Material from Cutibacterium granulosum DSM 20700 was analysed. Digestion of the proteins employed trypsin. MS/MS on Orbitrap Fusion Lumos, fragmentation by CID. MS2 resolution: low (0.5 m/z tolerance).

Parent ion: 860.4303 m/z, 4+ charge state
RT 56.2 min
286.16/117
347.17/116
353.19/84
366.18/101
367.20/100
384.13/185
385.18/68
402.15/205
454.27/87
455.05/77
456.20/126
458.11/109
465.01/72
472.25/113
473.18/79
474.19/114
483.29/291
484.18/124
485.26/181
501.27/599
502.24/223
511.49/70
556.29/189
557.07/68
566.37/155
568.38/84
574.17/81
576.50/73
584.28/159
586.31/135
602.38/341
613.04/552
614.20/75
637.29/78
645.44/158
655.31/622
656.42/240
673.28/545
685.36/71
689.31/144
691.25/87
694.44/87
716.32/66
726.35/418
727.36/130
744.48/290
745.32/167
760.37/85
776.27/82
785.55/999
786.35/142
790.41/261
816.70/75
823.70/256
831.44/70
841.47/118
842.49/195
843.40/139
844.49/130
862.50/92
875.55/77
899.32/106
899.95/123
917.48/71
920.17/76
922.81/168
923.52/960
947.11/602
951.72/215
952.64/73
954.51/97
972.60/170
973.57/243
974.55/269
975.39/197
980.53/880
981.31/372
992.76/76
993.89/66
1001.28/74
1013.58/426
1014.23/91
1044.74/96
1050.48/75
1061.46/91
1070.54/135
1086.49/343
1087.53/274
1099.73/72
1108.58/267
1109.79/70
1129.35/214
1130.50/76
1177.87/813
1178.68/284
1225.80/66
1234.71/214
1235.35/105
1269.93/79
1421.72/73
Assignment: SGAGEVTAADINPPASVTIHNPDLHIATLNDDGR
Match probability: 0.99
Formula: C145H232N44O53
Monoisotopic mass: 3437.6811 Da
Source protein: DNA-directed RNA polymerase subunit alpha (rpoA, U1ETJ2)
Protein positions: 100-133
Taxon: Cutibacterium granulosum
Precursor neutral mass: 3437.692 Da
Annotated peaks: 347.17 is y3 | 689.31 is y6 | 790.41 is y7 | 974.55 is y9 | 556.29 is y10²⁺ | 613.04 is y11²⁺ | 951.72 is y17²⁺ | 1001.28 is y18²⁺ | 1044.74 is y19²⁺ | 785.55 is y22³⁺ | 980.53 is y28³⁺ | 1013.58 is y29³⁺ | 402.15 is b5 | 501.27 is b6 | 602.38 is b7 | 673.28 is b8 | 744.48 is b9 | 972.60 is b11 | 1086.49 is b12 | 483.29 is b6-H2O | 584.28 is b7-H2O | 655.31 is b8-H2O | 726.35 is b9-H2O | 841.47 is b10-H2O | 954.51 is b11-H2O | 1421.72 is b16-NH3 | 760.37 is b17-H2O²⁺ | 831.44 is a10 | 484.18 is b6-H2O iso1 | 502.24 is b6 iso1 | 656.42 is b8-H2O iso1 | 727.36 is b9-H2O iso1 | 745.32 is b9 iso1 | 975.39 is y9 iso1 | 1087.53 is b12 iso1